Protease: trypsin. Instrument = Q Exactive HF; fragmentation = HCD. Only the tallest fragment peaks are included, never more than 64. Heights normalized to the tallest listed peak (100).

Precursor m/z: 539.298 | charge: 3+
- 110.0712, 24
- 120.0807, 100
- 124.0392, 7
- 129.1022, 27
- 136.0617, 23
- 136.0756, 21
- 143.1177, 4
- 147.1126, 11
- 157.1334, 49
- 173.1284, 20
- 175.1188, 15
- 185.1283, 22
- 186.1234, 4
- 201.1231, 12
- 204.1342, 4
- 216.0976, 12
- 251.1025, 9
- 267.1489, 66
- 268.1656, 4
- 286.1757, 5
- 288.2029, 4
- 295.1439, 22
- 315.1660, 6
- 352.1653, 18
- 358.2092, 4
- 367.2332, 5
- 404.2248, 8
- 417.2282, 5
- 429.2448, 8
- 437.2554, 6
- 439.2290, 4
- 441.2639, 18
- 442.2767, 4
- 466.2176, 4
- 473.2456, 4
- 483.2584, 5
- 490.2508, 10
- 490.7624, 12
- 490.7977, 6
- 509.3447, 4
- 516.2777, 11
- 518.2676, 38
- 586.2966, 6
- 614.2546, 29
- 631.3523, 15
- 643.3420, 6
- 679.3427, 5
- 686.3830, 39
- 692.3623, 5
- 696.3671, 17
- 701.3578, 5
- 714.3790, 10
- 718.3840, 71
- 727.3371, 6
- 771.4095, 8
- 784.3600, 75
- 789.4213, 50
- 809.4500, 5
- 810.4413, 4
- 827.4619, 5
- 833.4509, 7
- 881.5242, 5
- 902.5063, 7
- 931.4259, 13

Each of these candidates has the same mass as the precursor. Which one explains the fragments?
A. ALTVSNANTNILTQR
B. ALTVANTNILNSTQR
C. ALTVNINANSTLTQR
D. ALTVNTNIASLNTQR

It's D: ALTVNTNIASLNTQR. Matched b and y ion counts: 5 for A, 5 for B, 4 for C and 11 for D.

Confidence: 0.99
Peak labels: y1 (175.1188), y3 (404.2248), y4 (518.2676), y5 (631.3523), y6 (718.3840), y7 (789.4213), y8 (902.5063), b2 (185.1283), b3 (286.1757), b7 (714.3790), b8 (827.4619), y6-NH3 (701.3578), y7-H2O (771.4095), b3-H2O (268.1656), b4-H2O (367.2332), b7-H2O (696.3671), b8-H2O (809.4500), b8-NH3 (810.4413), a2 (157.1334), a7 (686.3830), int(TVN) (315.1660)